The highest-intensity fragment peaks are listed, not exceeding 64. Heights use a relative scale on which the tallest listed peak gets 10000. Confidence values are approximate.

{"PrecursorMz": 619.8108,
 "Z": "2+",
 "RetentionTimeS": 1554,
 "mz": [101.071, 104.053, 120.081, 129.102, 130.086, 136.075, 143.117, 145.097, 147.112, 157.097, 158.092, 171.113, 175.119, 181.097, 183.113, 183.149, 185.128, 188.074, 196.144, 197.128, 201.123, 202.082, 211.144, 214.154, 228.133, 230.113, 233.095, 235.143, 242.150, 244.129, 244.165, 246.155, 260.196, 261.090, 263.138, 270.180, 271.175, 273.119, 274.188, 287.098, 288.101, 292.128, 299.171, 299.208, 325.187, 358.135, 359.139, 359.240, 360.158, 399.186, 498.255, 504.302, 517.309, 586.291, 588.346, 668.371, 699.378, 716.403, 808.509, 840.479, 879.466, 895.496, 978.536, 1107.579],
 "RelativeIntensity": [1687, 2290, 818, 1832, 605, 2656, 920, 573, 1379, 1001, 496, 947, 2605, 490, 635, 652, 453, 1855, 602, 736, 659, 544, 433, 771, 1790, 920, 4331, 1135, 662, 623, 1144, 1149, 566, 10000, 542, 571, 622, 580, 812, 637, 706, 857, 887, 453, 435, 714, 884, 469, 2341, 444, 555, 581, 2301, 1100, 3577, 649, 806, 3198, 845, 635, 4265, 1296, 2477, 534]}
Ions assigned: 175.119 -> y(1), 359.240 -> y(3), 517.309 -> y(5), 588.346 -> y(6), 716.403 -> y(7), 879.466 -> y(8), 978.536 -> y(9), 1107.579 -> y(10), 261.090 -> b(2), 360.158 -> b(3), 158.092 -> y(1)-NH3, 271.175 -> y(2)-NH3, 699.378 -> y(7)-NH3, 233.095 -> a(2), 185.128 -> AL internal, 230.113 -> AGT internal, 235.143 -> VY-CO internal, 263.138 -> VY internal, 292.128 -> YQ internal, 101.071 -> imm(Q), 104.053 -> imm(M), 136.075 -> imm(Y)
Hits: {"MEVYQAGTALR": 0.99}
Formula: C53H87N15O17S
Precursor error: -4.4 ppm
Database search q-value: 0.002
Protein: Uncharacterized protein (PCOR1329_LOCUS1197, A0ABN9PA80)
Location: 143-153
Measured neutral mass: 1237.607 Da
Stretches of unproven order: G7-T8, A9-L10

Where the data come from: Source species: Prorocentrum donghaiense. Sample details: material: cells (field phytoplankton); setting: coastal sea, dinoflagellate bloom area; extract: tryptic peptides, high-pH reversed-phase fraction. Proteolysis was carried out with trypsin. Note that the data were acquired on Q Exactive HF with HCD fragmentation.